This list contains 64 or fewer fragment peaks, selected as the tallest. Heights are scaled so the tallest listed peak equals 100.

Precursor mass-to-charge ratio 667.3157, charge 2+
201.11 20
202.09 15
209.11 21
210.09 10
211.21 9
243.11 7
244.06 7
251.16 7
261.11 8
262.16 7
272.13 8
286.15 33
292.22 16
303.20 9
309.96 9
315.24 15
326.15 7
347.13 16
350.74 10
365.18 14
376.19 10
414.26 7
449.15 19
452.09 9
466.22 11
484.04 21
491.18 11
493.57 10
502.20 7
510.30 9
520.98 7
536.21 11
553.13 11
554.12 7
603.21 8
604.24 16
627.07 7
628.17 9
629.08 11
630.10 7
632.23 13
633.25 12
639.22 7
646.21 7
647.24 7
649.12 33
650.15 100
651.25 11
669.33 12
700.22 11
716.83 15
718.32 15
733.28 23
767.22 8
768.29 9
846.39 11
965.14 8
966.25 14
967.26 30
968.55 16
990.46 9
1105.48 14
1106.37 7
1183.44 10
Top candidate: EVDGSIELDNSR - 90%
Modified residues: none
Molecular formula: C53H88N16O24
Calculated monoisotopic mass: 1332.6157 Da
Precursor error: +0.8 ppm
Bond coverage: 7 of 11
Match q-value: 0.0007
Source protein: Uncharacterized oxidoreductase YccK (yccK, P46905)
Protein positions: 91-102
Organism: Bacillus subtilis
Residues whose order the peaks leave open: E1-V2, G4-S5, N10-R12
Fragment annotation: 376.19 is y3 | 491.18 is y4 | 604.24 is y5 | 733.28 is y6 | 846.39 is y7 | 990.46 is y9 | 1105.48 is y10 | 553.13 is y10²⁺ | 244.06 is y2-H2O | 326.15 is b3-H2O | 201.11 is a2 | 1106.37 is y10 M+1

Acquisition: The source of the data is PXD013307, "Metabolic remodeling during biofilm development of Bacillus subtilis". Sample organism: Bacillus subtilis subsp. subtilis NCIB 3610 = ATCC 6051 = DSM 10. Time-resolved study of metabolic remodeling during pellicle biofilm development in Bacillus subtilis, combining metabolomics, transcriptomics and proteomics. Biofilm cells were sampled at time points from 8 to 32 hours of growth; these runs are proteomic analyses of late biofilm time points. Recorded for this sample: strain: NCIB 3610; material: pellicle biofilm cells; time: 32 h. The protein sample was treated with trypsin for digestion. Fragmentation mode: HCD. Fragment m/z values are accurate only to about 0.5.